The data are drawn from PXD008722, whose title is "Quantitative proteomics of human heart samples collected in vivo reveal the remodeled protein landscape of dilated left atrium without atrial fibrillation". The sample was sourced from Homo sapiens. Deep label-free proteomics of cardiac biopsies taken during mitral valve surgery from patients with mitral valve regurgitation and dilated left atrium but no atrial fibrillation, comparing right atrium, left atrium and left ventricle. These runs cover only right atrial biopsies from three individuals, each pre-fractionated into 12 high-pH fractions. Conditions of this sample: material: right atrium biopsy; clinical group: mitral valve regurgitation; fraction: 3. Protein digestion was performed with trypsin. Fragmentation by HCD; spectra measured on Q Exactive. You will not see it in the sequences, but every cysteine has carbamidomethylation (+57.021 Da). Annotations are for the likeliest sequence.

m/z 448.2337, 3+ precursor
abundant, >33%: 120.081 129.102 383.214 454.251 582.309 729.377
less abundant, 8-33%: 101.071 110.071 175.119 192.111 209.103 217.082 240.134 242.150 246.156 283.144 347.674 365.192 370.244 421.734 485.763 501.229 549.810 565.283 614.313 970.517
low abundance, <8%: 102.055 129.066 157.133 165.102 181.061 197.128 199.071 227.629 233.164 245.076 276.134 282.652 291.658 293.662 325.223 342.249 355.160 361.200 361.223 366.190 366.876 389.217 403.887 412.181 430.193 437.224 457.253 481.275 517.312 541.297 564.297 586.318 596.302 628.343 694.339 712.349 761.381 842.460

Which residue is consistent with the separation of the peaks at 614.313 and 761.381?
Spacing 147.068 -> phenylalanine (F), residue mass 147.068.

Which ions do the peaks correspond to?
175.119 y1 +R | 246.156 y2 +A | 383.214 y3 +H | 192.111 y3++ | 454.251 y4 +A | 227.629 y4++ | 582.309 y5 +Q | 291.658 y5++ | 729.377 y6 +F | 365.192 y6++ | 842.460 y7 +L | 421.734 y7++ | 457.253 y8++ +A | 970.517 y9 +G | 485.763 y9++ | 549.810 y10++ +K | 366.876 y10+++ | 245.076 b2 +DE | 430.193 b4 +KG | 501.229 b5 +A | 614.313 b6 +L | 761.381 b7 +F | 366.190 y3-NH3 | 437.224 y4-NH3 | 565.283 y5-NH3 | 283.144 y5-NH3++ | 712.349 y6-NH3 | 541.297 y10-NH3++ | 355.160 b3-H2O | 412.181 b4-H2O | 596.302 b6-H2O | 217.082 a2 | 586.318 a6 | 129.066 GA internal | 209.103 AH internal | 242.150 GAL internal | 276.134 FQ internal | 370.244 KGAL internal | 389.217 LFQ internal | 101.071 Q immonium | 102.055 E immonium | 110.071 H immonium | 120.081 F immonium

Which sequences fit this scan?
DEKGALFQAHAR - 99%